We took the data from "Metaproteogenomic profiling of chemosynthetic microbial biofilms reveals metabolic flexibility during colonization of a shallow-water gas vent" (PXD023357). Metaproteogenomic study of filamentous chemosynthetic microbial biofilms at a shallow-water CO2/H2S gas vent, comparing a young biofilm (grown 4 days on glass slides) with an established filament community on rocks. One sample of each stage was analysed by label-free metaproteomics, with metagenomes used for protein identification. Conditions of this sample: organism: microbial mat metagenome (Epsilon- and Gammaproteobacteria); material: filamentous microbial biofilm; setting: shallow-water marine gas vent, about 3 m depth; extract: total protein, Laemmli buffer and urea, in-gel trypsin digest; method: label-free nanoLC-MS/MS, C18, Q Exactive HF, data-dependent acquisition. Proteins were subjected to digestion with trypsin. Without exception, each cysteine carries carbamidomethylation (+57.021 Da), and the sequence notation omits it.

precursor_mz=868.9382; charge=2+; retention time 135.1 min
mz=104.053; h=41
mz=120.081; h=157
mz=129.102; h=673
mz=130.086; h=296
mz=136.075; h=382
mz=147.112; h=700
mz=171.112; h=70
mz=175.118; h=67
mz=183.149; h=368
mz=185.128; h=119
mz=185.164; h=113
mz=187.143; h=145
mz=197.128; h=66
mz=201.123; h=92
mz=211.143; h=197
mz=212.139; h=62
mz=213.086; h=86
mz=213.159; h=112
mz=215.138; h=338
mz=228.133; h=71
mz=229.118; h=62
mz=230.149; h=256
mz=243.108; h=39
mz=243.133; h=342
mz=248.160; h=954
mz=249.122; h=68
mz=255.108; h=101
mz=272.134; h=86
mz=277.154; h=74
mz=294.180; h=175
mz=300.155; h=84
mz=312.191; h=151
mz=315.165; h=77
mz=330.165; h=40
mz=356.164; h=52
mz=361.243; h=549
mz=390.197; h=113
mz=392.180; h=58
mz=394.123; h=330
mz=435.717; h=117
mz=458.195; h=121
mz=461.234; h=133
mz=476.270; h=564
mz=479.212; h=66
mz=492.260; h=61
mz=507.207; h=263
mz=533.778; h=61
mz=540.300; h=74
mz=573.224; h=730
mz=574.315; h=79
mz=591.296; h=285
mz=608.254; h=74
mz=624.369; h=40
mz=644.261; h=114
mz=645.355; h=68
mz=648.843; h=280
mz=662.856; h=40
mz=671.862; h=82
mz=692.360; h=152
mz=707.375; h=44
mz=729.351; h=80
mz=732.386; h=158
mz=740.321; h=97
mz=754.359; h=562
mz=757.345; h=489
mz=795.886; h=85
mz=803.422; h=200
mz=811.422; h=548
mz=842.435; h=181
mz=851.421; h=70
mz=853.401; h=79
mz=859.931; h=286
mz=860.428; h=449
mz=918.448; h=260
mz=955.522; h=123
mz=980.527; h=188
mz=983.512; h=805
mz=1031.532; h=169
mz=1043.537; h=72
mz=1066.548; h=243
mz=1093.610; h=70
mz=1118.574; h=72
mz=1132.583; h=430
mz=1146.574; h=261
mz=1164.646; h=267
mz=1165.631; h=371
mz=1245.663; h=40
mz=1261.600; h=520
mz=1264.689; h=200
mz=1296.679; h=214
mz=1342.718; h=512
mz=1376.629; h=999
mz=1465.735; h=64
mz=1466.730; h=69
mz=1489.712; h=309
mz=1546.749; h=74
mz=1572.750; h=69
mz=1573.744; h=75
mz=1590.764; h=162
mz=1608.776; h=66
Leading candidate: DRGEDALIIYDDLTK (very strong, 99%)
Modified residues: none; Monoisotopic mass: 1735.8628 Da; Bonds covered: 13 of 14; Measured neutral mass: 1735.862 Da; Residues the ladder does not order: G3-E4
Marked peaks:
1376.629 b12
248.160 y2
983.512 b9
573.224 b5
147.112 y1
129.102 y1-H2O
476.270 y4
754.359 y6
361.243 y3
811.422 y14^2+
1261.600 b11
757.345 b7
860.428 p-NH3^2+
136.075 imm(Y)
215.138 internal-LT
394.123 internal-YDD
1489.712 b13
130.086 y1-NH3
859.931 p-H2O^2+
591.296 y5
1164.646 y10
507.207 internal-IYDD
1146.574 b10
230.149 y2-H2O
980.527 y8
1590.764 b14
187.143 internal-LT-CO
955.522 a9
458.195 b4
185.128 internal-AL
435.717 b8^2+
644.261 b6
255.108 b2-NH3
740.321 b7-NH3
201.123 internal-DL-CO
272.134 b2
795.886 b14^2+
300.155 internal-DAL
729.351 a7
853.401 b8-NH3
574.315 y10-NH3^2+
1573.744 b14-NH3
277.154 internal-IY
1118.574 a10
1093.610 y9
1572.750 b14-H2O
1466.730 y13 isotope
197.128 internal-LT-H2O
1465.735 y13
229.118 internal-DL
492.260 b9^2+
392.180 internal-IYD
330.165 internal-DLT